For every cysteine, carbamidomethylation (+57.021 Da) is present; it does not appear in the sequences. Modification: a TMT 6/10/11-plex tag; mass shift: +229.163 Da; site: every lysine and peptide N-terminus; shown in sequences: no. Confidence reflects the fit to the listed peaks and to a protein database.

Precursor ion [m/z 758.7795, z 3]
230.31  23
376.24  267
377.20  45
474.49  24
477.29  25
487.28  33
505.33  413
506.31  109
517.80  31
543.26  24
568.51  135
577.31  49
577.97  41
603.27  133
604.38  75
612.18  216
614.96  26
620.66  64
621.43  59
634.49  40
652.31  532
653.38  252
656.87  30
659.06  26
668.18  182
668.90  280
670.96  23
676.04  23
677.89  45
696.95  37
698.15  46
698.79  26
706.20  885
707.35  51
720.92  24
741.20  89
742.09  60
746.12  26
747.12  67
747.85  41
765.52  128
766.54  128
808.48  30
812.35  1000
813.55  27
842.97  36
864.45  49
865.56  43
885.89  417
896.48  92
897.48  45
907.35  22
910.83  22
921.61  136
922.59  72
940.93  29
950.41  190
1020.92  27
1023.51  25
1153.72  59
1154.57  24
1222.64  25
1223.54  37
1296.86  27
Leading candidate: LMEPPVGSLSLGVIFEK
Reliability: secure, 99%
Modified residues: only the fixed ones; Explained intensity: 70%; Bond coverage: 9 of 16; Neutral mass: 2273.317 Da; Order not fixed by the main ion series: L1-E3, P4-V6, G7-L9, S10-L11
Assigned peaks:
376.24,y1
505.33,y2
652.31,y3
765.52,y4
864.45,y5
921.61,y6
603.27,b3
896.48,b6
1153.72,b9
577.31,b9 2+
706.20,b12 2+
812.35,b14 2+
885.89,b15 2+
950.41,b16 2+
487.28,y2-H2O
568.51,b9-H2O 2+
1222.64,b10-H2O
377.20,y1 isotope
506.31,y2 isotope
653.38,y3 isotope
897.48,b6 isotope
922.59,y6 isotope
1154.57,b9 isotope

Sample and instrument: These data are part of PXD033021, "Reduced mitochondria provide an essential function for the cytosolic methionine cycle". The sample derives from Paratrimastix pyriformis. The sample: material: cells; tmt channels: differential centrifugation subcellular fractions (LOPIT). Proteins were digested with trypsin. How were the spectra acquired? On Orbitrap Fusion, using CID. Fragment tolerance: 0.5 m/z.